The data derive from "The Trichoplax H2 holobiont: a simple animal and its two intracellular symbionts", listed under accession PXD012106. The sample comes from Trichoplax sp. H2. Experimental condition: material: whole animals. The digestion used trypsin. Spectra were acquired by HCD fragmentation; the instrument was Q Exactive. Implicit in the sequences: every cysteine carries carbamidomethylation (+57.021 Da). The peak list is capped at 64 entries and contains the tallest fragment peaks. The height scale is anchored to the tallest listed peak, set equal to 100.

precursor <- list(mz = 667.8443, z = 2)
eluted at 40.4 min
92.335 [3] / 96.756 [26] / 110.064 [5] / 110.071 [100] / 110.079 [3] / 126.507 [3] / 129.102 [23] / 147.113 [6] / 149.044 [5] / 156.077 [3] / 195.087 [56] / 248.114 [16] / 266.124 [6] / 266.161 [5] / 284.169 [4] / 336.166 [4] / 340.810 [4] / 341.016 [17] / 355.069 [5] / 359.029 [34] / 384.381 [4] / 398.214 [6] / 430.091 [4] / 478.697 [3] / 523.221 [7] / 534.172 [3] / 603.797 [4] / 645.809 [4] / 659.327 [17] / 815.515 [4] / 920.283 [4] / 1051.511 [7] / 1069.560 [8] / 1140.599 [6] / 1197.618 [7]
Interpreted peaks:
147.11 y1 +K
284.17 y2 +H
398.21 y3 +N
1069.56 y10
1140.60 y11 +A
1197.62 y12 +G
195.09 b2 +HG
266.12 b3 +A
523.22 b6 +GAE
1051.51 b11
129.10 y1-H2O
266.16 y2-H2O
248.11 b3-H2O
659.33 precursor-NH3++
110.07 H immonium
Putative peptide: HGAGAEITTVNHK, probability 99%
PTMs: none; Error: +0.1 ppm; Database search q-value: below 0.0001